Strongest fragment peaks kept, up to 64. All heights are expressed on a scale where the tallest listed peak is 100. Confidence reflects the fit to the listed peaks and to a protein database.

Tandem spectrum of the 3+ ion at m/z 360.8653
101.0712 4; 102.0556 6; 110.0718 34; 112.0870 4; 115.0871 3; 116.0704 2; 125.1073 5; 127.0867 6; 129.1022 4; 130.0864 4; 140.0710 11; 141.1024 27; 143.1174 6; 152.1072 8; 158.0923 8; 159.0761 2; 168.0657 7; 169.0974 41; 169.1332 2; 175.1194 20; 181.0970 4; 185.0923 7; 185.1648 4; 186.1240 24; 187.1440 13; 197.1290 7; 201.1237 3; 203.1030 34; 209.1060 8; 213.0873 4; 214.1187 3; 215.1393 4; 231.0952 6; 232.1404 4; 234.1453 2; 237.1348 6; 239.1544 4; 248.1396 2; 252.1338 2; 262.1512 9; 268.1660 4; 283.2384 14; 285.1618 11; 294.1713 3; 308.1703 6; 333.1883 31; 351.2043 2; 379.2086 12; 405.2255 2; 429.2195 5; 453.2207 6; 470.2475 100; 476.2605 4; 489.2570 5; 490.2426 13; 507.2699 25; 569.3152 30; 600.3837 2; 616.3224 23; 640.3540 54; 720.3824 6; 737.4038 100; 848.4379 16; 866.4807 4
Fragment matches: 175.1194 -> y1 +R | 262.1512 -> y2 +S | 333.1883 -> y3 +A | 470.2475 -> y4 +H | 569.3152 -> y5 +V | 285.1618 -> y5^2+ | 640.3540 -> y6 +A | 737.4038 -> y7 +P | 215.1393 -> b2 +LT | 158.0923 -> y1-17 | 453.2207 -> y4-17 | 720.3824 -> y7-17 | 848.4379 -> y8-18 | 197.1290 -> b2-18 | 187.1440 -> a2 | 141.1024 -> internal-PA-28 | 159.0761 -> internal-AS | 169.0974 -> internal-PA | 237.1348 -> internal-VH | 268.1660 -> internal-PAV | 308.1703 -> internal-AVH | 379.2086 -> internal-AVHA | 405.2255 -> internal-PAVH | 476.2605 -> internal-PAVHA | 102.0556 -> immonium E | 110.0718 -> immonium H | 112.0870 -> immonium R-17
Best candidate: LTEPAVHASR
Reliability: firm
Modifications: none; Elemental formula: C46H77N15O15; Calculated mass: 1079.5724 Da; Precursor error: +1.6 ppm; Precursor neutral mass: 1079.574 Da

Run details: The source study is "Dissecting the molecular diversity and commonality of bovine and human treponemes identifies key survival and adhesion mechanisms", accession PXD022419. Sample details: organism: Treponema pedis; material: cell pellet. Proteins were subjected to digestion with trypsin. The instrument used was Q Exactive.